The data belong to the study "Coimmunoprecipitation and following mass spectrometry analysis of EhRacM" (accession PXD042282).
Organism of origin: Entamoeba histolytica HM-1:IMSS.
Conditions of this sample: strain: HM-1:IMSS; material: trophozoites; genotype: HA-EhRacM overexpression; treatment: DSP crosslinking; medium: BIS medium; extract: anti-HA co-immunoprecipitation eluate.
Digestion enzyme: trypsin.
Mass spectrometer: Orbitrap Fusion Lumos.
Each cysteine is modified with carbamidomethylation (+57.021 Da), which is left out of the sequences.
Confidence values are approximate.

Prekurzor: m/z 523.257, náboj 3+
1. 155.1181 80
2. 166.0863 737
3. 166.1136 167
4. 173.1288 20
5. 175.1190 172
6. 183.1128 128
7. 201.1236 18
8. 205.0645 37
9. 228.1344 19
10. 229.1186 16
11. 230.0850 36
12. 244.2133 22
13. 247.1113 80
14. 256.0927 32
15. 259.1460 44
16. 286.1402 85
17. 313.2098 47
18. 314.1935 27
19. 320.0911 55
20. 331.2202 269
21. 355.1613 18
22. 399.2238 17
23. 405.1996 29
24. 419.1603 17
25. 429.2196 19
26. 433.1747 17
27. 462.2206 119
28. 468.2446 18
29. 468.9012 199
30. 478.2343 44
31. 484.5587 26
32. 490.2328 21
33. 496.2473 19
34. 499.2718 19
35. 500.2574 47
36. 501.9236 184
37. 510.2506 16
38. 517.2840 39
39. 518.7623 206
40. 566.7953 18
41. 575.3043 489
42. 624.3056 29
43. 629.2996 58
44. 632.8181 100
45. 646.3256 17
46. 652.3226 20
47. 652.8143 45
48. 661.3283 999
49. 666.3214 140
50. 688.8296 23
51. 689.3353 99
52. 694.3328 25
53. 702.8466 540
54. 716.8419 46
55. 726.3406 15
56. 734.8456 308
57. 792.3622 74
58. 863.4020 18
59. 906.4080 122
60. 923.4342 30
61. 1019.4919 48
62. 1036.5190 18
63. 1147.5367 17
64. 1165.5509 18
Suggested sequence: VM[Oxidation]GDILNYEADRR
Confidence in the match: very strong
Matched intensity: 75%
Bonds covered: 11 of 12
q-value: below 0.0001
Organism: Entamoeba histolytica
Measured neutral mass: 1566.749 Da
Stretches of unproven order: A10-D11
Fragment annotation: {"y2(2+)": 166.1136, "y1": 175.1190, "b2-CH4SO": 183.1128, "internal-DI-CO": 201.1236, "internal-M[Oxidation]G": 205.0645, "internal-LN": 228.1344, "internal-DI": 229.1186, "b2": 247.1113, "y4(2+)": 259.1460, "internal-GDI": 286.1402, "y2-H2O": 313.2098, "y2-NH3": 314.1935, "internal-M[Oxidation]GD": 320.0911, "y2": 331.2202, "b4-CH4SO": 355.1613, "internal-GDIL": 399.2238, "y6(2+)": 405.1996, "b4": 419.1603, "y3-NH3": 429.2196, "internal-M[Oxidation]GDI": 433.1747, "y7(2+)": 462.2206, "b5-CH4SO": 468.2446, "y12(3+)": 490.2328, "y4-H2O": 499.2718, "y4-NH3": 500.2574, "p-CH4SO(3+)": 501.9236, "y8-NH3(2+)": 510.2506, "y4": 517.2840, "y8(2+)": 518.7623, "y9-NH3(2+)": 566.7953, "y9(2+)": 575.3043, "y10-NH3(2+)": 624.3056, "y5-NH3": 629.2996, "y10(2+)": 632.8181, "y5": 646.3256, "y11-H2O(2+)": 652.3226, "y11-NH3(2+)": 652.8143, "y11(2+)": 661.3283, "y12-CH4SO(2+)": 702.8466, "y12(2+)": 734.8456, "y6-NH3": 792.3622, "y7-NH3": 906.4080, "y7": 923.4342, "y8-NH3": 1019.4919, "y8": 1036.5190}